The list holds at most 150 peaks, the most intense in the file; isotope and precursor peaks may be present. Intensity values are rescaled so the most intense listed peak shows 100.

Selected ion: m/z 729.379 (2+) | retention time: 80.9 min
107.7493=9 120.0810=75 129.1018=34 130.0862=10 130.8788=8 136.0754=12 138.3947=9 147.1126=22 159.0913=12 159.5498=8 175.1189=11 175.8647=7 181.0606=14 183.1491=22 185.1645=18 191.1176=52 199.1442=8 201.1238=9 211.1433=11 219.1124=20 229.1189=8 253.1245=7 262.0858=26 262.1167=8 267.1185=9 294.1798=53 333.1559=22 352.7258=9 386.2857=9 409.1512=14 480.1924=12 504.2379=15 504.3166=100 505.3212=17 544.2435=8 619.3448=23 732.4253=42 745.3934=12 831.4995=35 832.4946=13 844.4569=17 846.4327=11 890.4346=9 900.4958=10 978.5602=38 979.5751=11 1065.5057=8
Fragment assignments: 120.08 imm F, 129.10 y1-H2O, 130.09 y1-NH3, 147.11 y1, 183.15 internal PI-CO, 191.12 a2, 201.12 internal LD-CO, 211.14 internal PI, 219.11 b2, 229.12 internal LD, 262.09 internal NM(+15.99), 262.12 internal FN, 294.18 y2, 333.16 b3, 409.15 internal FNM(+15.99), 480.19 b4, 504.32 y4, 505.32 y4+i, 619.34 y5, 732.43 y6, 831.50 y7, 890.43 b8-CH4SO, 978.56 y8
Likeliest peptide: AFNM(+15.99)FVLDPIFK
Estimated confidence: 99%
Modified residues: oxidation on M4; Calculated mass: 1456.7425 Da; Bond coverage: 9 of 11; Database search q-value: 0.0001; Protein match: Elongation factor 2 (ASPBRDRAFT_400991, A0A1L9UWY7); Location: 261-272; Precursor neutral mass: 1456.743 Da

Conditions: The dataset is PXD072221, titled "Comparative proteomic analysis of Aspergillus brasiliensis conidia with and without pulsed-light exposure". The specimen is from Aspergillus brasiliensis CBS 101740. Sample details: strain: CBS 101740; material: conidia; treatment: untreated control; dose: 0 J/cm2. Proteins were proteolysed with trypsin. Acquisition was done on Q Exactive HF.